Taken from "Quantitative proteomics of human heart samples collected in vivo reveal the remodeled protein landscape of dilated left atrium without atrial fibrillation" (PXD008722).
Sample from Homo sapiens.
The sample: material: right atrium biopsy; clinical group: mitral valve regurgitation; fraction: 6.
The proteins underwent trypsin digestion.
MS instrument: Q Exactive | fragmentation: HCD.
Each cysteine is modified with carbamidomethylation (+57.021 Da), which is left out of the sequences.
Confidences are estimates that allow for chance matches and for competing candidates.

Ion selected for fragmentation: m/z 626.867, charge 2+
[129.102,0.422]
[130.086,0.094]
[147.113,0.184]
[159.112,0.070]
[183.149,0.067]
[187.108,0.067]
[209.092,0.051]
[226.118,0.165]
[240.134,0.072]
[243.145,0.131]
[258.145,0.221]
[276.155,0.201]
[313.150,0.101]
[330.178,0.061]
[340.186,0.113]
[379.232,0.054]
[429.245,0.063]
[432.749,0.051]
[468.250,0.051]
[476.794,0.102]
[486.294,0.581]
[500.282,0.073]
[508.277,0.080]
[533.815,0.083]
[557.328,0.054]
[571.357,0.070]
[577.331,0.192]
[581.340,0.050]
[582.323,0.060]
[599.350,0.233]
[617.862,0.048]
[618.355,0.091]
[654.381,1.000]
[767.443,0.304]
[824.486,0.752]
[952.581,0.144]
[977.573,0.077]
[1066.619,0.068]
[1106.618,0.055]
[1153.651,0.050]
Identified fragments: 147.11: y1, 276.16: y2, 486.29: y4, 557.33: y5, 654.38: y6, 824.49: y8, 952.58: y9, 476.79: y9^2, 1066.62: y10, 533.82: y10^2, 1153.65: y11, 577.33: y11^2, 187.11: b2, 429.25: b4, 599.35: b6, 767.44: b8, 432.75: b9^2, 977.57: b10, 1106.62: b11, 129.10: y1-H2O, 130.09: y1-NH3, 258.15: y2-H2O, 581.34: b6-H2O, 582.32: b6-NH3, 159.11: a2, 571.36: a6, 617.86: precursor-H2O^2, 618.36: precursor-NH3^2, 243.15: internal NK, 330.18: internal SNK, 340.19: internal PIE, 379.23: internal LPAP, 508.28: internal PAPIE
Best candidate: VSNKGLPAPIEK
Est. probability: 99%
Mods: none
Chemical formula: C56H97N15O17
Monoisotopic mass: 1251.7187 Da
Intensity explained: 91%
Backbone bonds with an ion: 10 of 11
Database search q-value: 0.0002
Protein: Immunoglobulin heavy constant gamma 2 (IGHG2, P01859)
Residues: 202-213
Neutral mass: 1251.719 Da
Order not fixed by the main ion series: G5-L6